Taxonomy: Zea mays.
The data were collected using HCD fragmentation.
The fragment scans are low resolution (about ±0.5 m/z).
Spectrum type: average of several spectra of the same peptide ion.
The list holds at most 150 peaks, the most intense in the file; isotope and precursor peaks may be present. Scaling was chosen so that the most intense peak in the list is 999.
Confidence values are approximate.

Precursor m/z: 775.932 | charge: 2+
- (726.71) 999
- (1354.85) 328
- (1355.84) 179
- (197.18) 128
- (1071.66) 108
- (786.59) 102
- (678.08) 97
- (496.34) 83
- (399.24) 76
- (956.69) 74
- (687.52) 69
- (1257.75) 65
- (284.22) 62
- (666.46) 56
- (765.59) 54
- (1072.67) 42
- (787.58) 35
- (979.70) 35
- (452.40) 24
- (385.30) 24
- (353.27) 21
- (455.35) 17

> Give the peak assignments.
b2 (197.18), y4-NH3 (385.30), a4 (452.40), y5-H2O (455.35), b6 (666.46), y13++ (678.08), y7 (687.52), y14++ (726.71), b7 (765.59), y8 (786.59), y8 iso1 (787.58), y10 (956.69), y11 (1071.66), y11 iso1 (1072.67), y12 (1257.75), y13 (1354.85), y13 iso1 (1355.84)

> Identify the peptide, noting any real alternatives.
VPPWDAVVLTAASPK
Certainty: 99%

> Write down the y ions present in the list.
y7, y8, y10, y11, y12, y13 and y14.

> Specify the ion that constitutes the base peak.
The signal at m/z 726.71 corresponds to y14++, namely the last 14 residues (PPWDAVVLTAASPK), charge 2+.